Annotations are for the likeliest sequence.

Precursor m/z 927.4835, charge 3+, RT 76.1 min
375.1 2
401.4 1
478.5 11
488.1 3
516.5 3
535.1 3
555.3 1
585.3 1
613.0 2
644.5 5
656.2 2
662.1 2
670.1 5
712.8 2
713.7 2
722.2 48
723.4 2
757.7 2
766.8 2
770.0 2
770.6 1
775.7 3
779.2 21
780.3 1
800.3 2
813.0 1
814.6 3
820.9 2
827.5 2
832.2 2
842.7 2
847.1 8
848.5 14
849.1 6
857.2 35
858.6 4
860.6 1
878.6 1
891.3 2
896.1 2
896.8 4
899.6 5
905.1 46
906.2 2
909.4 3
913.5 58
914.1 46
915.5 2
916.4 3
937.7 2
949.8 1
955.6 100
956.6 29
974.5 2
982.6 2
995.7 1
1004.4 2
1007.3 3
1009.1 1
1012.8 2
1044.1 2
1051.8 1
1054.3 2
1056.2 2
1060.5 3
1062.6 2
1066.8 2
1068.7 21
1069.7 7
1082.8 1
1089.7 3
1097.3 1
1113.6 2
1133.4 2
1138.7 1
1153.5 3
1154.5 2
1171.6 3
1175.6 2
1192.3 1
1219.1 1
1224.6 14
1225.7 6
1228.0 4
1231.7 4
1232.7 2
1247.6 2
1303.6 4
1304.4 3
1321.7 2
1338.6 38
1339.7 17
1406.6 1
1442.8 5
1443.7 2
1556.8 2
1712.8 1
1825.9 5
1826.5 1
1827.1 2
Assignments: y8++ 478.5; y4 516.5; y9++ 535.1; y5 644.5; y12++ 722.2; y13++ 779.2; y14++ 814.6; b14++ 857.2; y7 858.6; b15++ 913.5; y8 955.6; y8 13C 956.6; b17++ 1012.8; y9 1068.7; y9 13C 1069.7; b19++ 1133.4; b9 1153.5; b9 13C 1154.5; b10 1224.6; b10 13C 1225.7; y10 1231.7; y10 13C 1232.7; b22++ 1303.6; b11 1338.6; b11 13C 1339.7; y12 1442.8; y12 13C 1443.7; b15 1825.9
Assignment: YYLDDVDRIANPNYLPTLQDILR [99%]
Modifications: none
Molecular formula: C126H194N32O39
Explained intensity: 64%
Bonds covered: 11 of 22
Protein match: Guanine nucleotide-binding protein subunit alpha (CGI_10011708, K1QAV0)
Position in protein: 153-175
Taxon: Magallana gigas
Neutral mass: 2779.429 Da
Residues the ladder does not order: Y1-I9, P12-N13, D20-L22

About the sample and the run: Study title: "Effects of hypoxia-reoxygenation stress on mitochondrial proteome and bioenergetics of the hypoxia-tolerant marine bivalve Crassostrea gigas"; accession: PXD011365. Sample: Magallana gigas. The sample: material: gill mitochondria. Digestion was done with trypsin. Fragmentation was done with CID. Fragments were measured at unit resolution, so match them within 0.5 m/z.